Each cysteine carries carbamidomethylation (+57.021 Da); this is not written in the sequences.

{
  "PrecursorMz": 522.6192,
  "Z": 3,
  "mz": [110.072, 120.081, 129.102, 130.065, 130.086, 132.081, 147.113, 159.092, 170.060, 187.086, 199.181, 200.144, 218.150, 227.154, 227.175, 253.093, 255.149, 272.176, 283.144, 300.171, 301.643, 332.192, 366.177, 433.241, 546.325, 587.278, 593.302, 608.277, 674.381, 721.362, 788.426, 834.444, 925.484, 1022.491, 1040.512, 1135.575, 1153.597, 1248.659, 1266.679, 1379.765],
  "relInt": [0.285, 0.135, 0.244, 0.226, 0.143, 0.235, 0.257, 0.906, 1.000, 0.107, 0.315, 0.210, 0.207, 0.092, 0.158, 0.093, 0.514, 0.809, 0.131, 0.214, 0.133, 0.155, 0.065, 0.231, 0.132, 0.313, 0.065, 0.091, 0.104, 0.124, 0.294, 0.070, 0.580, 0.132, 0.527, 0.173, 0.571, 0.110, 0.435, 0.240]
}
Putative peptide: WLILDHNQLTNAK (confidence 0.99)
PTMs: none
Molecular formula: C71H112N20O20
Theoretical neutral mass: 1564.8362 Da
Bonds covered: 12 of 12
Species: Xenopus laevis
Order not shown by the fragments: none
Peak labels: 110.072 [immonium H] | 129.102 [y1-H2O] | 130.086 [y1-NH3] | 147.113 [y1] | 159.092 [immonium W] | 199.181 [int(LI-CO)] | 218.150 [y2] | 227.175 [int(LI)] | 253.093 [int(DH)] | 272.176 [a2] | 300.171 [b2] | 332.192 [y3] | 366.177 [int(LDH)] | 433.241 [y4] | 546.325 [y5] | 674.381 [y6] | 788.426 [y7] | 925.484 [y8] | 1040.512 [y9] | 1135.575 [y10-H2O] | 1153.597 [y10] | 1248.659 [y11-H2O] | 1266.679 [y11] | 1379.765 [y12]

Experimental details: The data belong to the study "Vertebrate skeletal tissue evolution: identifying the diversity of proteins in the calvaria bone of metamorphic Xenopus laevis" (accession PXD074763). Sample from Xenopus laevis. Recorded for this sample: material: calvaria bone (frontoparietal); time: stage NF60 (metamorphic tadpole). Enzyme: trypsin. The mass spectrometer was Q Exactive HF-X. The peak lists were processed by MaxQuant, which moves fragments of known charge to their 1+ m/z.